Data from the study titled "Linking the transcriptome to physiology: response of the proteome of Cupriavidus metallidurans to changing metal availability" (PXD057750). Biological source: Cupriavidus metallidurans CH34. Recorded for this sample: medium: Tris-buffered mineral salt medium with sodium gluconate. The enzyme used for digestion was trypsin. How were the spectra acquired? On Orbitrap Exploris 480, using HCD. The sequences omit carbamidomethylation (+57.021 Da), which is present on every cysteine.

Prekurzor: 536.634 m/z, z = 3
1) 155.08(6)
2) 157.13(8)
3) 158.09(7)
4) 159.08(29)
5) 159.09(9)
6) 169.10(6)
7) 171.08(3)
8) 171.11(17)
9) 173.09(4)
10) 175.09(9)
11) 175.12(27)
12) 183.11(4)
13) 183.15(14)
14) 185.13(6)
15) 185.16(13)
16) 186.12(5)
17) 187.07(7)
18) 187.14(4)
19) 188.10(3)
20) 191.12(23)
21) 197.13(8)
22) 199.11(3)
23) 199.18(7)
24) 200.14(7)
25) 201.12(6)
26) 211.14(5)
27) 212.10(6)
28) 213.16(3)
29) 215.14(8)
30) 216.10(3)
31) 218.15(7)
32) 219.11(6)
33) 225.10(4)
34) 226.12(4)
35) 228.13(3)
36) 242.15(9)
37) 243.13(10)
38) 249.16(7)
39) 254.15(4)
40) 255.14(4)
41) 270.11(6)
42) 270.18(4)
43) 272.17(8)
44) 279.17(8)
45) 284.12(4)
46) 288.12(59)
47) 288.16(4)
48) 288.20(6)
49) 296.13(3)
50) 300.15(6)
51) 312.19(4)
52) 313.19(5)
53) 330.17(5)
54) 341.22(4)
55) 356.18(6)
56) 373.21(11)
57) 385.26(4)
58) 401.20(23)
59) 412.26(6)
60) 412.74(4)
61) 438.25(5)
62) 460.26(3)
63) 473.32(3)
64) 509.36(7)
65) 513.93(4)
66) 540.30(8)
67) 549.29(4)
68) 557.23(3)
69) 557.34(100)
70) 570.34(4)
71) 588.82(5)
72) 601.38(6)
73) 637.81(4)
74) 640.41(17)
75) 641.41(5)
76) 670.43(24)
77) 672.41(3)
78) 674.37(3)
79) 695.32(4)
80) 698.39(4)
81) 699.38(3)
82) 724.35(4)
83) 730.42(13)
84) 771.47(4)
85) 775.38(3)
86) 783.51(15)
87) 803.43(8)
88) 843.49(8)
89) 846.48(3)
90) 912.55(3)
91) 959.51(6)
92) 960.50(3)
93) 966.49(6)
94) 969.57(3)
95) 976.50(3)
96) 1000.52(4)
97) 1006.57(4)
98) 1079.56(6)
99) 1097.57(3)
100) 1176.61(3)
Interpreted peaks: 175.12 y1+ +R, 272.17 y2+ +P, 385.26 y3+ +I, 570.34 y5+ +NA, 698.39 y7+ +GA, 1000.52 y11+, 1097.57 y12+ +P, 549.29 y12++, 171.11 b2+ +VA, 270.18 b3+ +V, 341.22 b4+ +A, 412.26 b5+ +A, 158.09 y1-NH3+, 255.14 y2-NH3+, 1079.56 y12-H2O+
Match: VAVAAVPGSGTGANAIPR - probable, 90%
Calculated mass: 1606.8791 Da
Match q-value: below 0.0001
Observed mass: 1606.880 Da
Another precursor seems to contribute: TGEIIPITAR/2 at m/z 535.81, with 159.08 b2+, 288.12 b3+, 401.20 b4+, 557.34 y5+, 670.43 y6+, 783.51 y7+, 912.55 y8+, 969.57 y9+